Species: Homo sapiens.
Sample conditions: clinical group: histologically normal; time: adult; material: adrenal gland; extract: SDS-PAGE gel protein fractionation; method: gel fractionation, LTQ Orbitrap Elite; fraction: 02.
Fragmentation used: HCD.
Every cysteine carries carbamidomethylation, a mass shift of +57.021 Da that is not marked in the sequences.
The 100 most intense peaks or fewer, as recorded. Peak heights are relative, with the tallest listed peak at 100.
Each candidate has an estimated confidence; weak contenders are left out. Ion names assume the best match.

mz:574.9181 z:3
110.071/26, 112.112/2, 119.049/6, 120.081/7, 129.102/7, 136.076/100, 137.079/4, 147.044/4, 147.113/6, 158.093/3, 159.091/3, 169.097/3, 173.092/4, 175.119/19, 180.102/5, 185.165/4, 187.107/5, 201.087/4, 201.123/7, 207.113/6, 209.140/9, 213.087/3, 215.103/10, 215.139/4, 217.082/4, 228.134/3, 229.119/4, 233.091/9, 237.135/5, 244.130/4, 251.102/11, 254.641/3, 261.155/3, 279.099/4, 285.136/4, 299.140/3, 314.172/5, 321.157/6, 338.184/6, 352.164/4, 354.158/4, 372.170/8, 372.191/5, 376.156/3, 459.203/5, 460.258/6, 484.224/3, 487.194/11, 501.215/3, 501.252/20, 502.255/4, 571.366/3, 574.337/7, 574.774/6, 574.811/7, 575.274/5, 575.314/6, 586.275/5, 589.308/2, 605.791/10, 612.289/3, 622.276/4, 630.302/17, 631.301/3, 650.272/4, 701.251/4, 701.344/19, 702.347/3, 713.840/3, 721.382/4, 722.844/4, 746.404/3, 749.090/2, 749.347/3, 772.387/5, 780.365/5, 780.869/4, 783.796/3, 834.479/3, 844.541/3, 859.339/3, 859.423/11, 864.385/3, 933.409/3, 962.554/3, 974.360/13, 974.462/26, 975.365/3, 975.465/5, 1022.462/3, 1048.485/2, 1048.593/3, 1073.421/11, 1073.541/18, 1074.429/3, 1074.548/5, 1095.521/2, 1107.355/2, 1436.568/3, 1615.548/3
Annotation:
- 175.119: y1 +R
- 338.184: y2 +Y
- 501.252: y3 +Y
- 279.099: b2 +YD
- 158.093: y1-NH3
- 321.157: y2-NH3
- 484.224: y3-NH3
- 612.289: y4-H2O
- 251.102: a2
- 352.164: int. HVD
- 354.158: int. SFH-H2O
- 372.170: int. SFH
- 487.194: int. DSFH
- 110.071: imm. H
- 120.081: imm. F
- 136.076: imm. Y
- 137.079: imm. Y M+1
- 502.255: y3 M+1
First choice: YDSFHVDSAAEYYR (confidence 0.90)
Modifications: none; Theoretical neutral mass: 1721.7322 Da; Precursor error: +0.2 ppm; Backbone bonds with an ion: 4 of 13